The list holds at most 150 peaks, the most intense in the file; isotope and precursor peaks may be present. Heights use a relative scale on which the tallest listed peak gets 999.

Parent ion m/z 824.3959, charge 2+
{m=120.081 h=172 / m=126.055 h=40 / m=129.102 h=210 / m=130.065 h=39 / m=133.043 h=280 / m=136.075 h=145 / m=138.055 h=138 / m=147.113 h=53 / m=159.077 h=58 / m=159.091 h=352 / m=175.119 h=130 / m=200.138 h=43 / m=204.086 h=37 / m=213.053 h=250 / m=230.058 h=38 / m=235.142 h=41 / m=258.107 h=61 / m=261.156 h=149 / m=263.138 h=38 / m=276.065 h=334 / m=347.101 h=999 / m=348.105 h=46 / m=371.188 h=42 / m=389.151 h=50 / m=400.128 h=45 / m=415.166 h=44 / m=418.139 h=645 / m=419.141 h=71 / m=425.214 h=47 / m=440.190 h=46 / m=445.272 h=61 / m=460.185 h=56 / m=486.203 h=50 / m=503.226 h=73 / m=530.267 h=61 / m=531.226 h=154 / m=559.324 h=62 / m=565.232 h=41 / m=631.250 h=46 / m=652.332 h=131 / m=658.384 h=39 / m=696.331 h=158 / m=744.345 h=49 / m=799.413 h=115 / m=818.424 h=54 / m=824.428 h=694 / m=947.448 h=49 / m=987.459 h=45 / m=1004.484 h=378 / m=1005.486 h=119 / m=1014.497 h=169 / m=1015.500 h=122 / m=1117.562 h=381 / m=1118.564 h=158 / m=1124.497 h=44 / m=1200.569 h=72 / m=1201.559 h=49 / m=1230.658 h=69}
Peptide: C(cam)DAAIIGEC(cam)VNALNK (99%)
Intensity explained: 57%; Backbone bonds with an ion: 12 of 14; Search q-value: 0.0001; Source protein: PDZ and LIM domain protein Zasp (DPMN_030916, A0A9D4RGT9); Residues: 358-372; Stretches of unproven order: C1-D2, A12-L13
Ion assignments:
347.101  b3
418.139  b4
1117.562  y10
1004.484  y9
276.065  b2
133.043  a1
129.102  y1-H2O
1118.564  y10 M+1
531.226  b5
261.156  y2
1005.486  y9 M+1
503.226  a5
419.141  b4 M+1
1230.658  y11
559.324  y5
258.107  int. DAA
445.272  y4
460.185  int. IGEC(cam)
818.424  y7
147.113  y1
389.151  int. EC(cam)V
947.448  y8
348.105  b3 M+1
987.459  y9-NH3
400.128  b4-H2O
658.384  y6

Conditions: Species of origin: Dreissena polymorpha. Enzyme: trypsin. Instrument for these spectra: Q Exactive HF.